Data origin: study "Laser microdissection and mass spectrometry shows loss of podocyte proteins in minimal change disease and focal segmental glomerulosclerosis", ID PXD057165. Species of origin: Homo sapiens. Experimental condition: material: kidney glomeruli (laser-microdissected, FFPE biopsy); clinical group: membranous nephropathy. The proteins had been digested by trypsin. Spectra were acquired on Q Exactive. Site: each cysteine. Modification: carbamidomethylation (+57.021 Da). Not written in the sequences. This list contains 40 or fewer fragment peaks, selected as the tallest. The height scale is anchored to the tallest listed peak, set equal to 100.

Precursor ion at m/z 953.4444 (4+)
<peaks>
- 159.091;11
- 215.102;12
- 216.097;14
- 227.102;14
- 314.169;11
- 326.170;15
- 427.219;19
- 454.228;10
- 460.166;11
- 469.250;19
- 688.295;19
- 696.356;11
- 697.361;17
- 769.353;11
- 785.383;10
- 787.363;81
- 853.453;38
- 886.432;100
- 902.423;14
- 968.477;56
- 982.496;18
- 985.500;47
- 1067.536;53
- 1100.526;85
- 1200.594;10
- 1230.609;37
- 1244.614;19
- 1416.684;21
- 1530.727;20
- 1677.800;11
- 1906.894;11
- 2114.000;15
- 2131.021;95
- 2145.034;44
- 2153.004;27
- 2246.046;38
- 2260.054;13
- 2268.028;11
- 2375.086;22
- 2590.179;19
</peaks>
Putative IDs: unidentified
Observed mass: 3809.748 Da